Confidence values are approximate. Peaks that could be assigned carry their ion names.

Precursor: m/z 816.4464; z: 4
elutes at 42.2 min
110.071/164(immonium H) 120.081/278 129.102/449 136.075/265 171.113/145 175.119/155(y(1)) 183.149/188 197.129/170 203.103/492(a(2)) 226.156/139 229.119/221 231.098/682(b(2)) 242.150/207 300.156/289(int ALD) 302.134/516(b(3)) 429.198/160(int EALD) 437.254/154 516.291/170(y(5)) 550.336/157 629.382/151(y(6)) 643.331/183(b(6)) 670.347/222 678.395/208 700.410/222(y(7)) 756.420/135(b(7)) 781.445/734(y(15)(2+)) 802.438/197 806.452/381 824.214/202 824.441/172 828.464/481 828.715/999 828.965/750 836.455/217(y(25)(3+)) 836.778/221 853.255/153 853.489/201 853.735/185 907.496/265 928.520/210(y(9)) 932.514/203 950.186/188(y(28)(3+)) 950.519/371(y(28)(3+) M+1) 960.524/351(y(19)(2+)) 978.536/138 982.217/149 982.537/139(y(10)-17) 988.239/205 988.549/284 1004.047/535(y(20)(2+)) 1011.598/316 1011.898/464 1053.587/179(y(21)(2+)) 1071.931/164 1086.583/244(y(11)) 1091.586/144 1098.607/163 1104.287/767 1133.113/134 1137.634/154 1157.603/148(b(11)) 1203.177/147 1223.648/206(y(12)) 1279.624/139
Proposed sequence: TEALDLIKDGTVSGGMIPKIHSAIDALNAGVR
Estimated confidence: 0.99
Competing matches: none
Molecular formula: C141H240N40O46S
Precursor mass error: +5.3 ppm
Share of listed intensity explained: 39%
Backbone bonds with an ion: 16 of 31
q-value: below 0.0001
Protein match: Acetylglutamate kinase (argB, B2URE3)
Protein positions: 234-265
Species: Akkermansia muciniphila
Measured neutral mass: 3261.756 Da

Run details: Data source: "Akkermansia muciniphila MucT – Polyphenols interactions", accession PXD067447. The sample was taken from Akkermansia muciniphila ATCC BAA-835. Sample conditions: strain: MucT (ATCC BAA-835); material: cells; medium: basal medium; treatment: vehicle control; time: 12 h. Digested with trypsin. Instrument: Orbitrap Exploris 480, HCD.